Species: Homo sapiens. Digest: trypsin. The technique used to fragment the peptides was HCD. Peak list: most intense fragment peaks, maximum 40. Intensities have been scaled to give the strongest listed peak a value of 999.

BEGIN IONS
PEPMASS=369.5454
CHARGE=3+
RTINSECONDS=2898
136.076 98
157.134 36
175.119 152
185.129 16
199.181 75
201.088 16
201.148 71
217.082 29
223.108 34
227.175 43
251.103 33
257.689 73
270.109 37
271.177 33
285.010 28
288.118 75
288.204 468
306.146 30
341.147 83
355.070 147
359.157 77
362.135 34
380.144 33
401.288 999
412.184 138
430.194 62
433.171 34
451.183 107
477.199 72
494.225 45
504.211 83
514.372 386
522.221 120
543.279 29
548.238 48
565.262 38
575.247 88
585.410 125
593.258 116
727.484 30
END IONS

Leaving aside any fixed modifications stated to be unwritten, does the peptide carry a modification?
Modifications to report: none.

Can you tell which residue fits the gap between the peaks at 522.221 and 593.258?
Difference 71.037, in line with alanine (A) (residue mass 71.037).

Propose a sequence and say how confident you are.
YSEAAALLIR [high, 99%]

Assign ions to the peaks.
401.29 y3, 288.20 y2, 514.37 y4, 175.12 y1, 585.41 y5, 522.22 b5, 593.26 b6, 451.18 b4, 136.08 immonium Y, 575.25 b6-H2O, 504.21 b5-H2O, 359.16 internal-SEAA, 199.18 internal-LL-CO, 288.12 internal-SEA, 257.69 y4^2, 201.15 y3^2, 494.23 a5, 227.18 internal-LL, 565.26 a6, 270.11 internal-SEA-H2O, 157.13 internal-AL-CO, 362.14 b3-H2O, 223.11 a2, 433.17 b4-H2O, 251.10 b2, 380.14 b3, 271.18 y2-NH3, 727.48 y7, 217.08 internal-SE, 185.13 internal-AL, 201.09 internal-EA